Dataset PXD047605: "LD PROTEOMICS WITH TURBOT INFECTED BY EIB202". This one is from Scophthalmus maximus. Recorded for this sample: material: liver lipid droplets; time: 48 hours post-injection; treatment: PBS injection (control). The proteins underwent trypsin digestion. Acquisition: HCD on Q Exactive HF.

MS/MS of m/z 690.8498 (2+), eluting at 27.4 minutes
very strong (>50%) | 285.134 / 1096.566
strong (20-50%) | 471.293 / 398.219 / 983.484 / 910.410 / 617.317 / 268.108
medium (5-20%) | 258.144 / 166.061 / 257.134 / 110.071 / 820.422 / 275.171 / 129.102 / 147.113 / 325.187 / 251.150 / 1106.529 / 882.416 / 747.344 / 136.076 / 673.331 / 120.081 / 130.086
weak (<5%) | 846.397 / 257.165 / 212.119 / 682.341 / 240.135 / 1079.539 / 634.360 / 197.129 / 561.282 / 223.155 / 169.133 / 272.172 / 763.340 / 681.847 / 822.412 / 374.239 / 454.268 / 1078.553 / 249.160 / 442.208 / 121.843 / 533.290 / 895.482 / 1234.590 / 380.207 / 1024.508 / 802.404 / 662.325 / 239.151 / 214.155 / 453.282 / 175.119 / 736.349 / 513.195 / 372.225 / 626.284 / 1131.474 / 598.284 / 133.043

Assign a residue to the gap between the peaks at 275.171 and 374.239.
Measured gap 99.068 versus residue mass 99.068: a match to valine (V).

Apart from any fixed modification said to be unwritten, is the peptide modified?
Negative.

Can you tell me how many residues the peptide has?
The peptide is 11 residues long.

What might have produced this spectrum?
1. FHLYEGYPVQK - 99%

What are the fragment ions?
110.071 imm. H, 120.081 imm. F, 129.102 y1-H2O, 130.086 y1-NH3, 136.076 imm. Y, 147.113 y1, 169.133 internal PV-CO, 197.129 internal PV, 223.155 internal HL-CO, 251.150 internal HL, 258.144 y2-NH3, 275.171 y2, 285.134 b2, 325.187 internal PVQ, 374.239 y3, 380.207 b3-H2O, 398.219 b3, 453.282 y4-H2O, 454.268 y4-NH3, 471.293 y4, 513.195 internal YEGY, 533.290 a4, 561.282 b4, 617.317 y10++, 634.360 y5, 681.847 precursor-H2O++, 682.341 precursor-NH3++, 747.344 b6, 802.404 y7-H2O, 820.422 y7, 882.416 a7, 910.410 b7, 983.484 y8, 1078.553 y9-H2O, 1079.539 y9-NH3, 1096.566 y9, 1106.529 b9, 1234.590 b10

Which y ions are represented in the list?
y1, y2, y3, y4, y5, y7, y8, y9 and y10.

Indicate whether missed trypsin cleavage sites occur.
Missed cleavages: none.

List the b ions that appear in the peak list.
b2, b3, b4, b6, b7, b9 and b10.

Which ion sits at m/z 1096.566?
Identity of m/z 1096.566: y9 - the last 9 residues (LYEGYPVQK), charge 1+.